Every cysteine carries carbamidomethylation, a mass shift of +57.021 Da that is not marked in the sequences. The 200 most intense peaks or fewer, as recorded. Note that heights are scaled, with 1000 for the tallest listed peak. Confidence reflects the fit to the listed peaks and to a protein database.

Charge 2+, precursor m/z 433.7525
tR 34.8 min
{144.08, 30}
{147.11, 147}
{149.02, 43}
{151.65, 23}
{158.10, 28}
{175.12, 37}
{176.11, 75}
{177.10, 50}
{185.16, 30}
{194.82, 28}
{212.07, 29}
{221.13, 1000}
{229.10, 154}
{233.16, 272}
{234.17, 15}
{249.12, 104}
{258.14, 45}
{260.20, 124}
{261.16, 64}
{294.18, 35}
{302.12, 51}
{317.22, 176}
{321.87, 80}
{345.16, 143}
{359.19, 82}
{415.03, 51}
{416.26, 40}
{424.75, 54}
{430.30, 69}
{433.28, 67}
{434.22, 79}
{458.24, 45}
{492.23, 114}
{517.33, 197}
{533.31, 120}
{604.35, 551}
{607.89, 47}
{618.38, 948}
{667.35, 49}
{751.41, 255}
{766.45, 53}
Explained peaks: 147.11 y1, 260.20 y2, 317.22 y3, 430.30 y4, 517.33 y5, 618.38 y6, 249.12 b2, 221.13 a2, 424.75 p-H2O++, 258.14 internal-SLG, 359.19 internal-TSLG
Top hit: TFTSLGLK
How sure: very high, 99%
Modifications: none
Precursor error: -0.5 ppm
Share of listed intensity explained: 53%
Bond coverage: 6 of 7
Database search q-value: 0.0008
Neutral mass: 865.490 Da

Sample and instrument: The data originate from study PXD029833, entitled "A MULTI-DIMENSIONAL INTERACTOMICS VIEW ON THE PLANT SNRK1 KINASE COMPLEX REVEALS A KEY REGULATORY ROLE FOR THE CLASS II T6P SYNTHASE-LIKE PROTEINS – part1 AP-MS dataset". This sample is of Arabidopsis thaliana origin. Protein digestion was performed with trypsin.